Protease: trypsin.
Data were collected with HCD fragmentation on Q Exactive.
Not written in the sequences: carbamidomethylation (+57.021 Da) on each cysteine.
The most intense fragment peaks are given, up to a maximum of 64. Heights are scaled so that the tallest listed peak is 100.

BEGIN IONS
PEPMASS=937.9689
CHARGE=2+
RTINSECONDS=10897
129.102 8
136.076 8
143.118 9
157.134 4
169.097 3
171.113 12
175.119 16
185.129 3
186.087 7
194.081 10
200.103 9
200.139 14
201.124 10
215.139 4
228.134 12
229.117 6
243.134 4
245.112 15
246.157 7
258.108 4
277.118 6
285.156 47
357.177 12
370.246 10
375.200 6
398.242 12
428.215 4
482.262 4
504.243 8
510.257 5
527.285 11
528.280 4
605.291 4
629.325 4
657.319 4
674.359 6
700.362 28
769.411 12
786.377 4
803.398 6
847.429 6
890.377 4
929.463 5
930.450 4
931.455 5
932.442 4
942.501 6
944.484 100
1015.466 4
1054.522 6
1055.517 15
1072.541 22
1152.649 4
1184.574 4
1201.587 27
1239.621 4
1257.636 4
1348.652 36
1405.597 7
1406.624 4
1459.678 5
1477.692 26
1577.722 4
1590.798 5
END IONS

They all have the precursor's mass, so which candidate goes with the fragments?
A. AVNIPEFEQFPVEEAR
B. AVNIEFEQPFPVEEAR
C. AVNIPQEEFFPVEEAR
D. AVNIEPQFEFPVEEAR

The answer is B. Matches (b and y ions) = 11 for A, 19 for B, 11 for C and 13 for D.

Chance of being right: 99%
What each peak is:
mz,ion
143.118,a2
171.113,b2
175.119,y1
200.139,NI-CO internal
201.124,VE-CO internal
215.139,IE-CO internal
228.134,NI internal
229.117,VE internal
243.134,IE internal
246.157,y2
258.108,EQ internal
277.118,EF internal
285.156,b3
357.177,NIE internal
370.246,a4
375.200,y3
398.242,b4
504.243,y4
510.257,b5-NH3
527.285,b5
657.319,b6-NH3
674.359,b6
700.362,y6
786.377,b7-NH3
803.398,b7
847.429,y7
929.463,prec-NH3 2+
931.455,b8
944.484,y8
1054.522,y9-H2O
1055.517,y9-NH3
1072.541,y9
1184.574,y10-NH3
1201.587,y10
1348.652,y11
1459.678,y12-H2O
1477.692,y12
1590.798,y13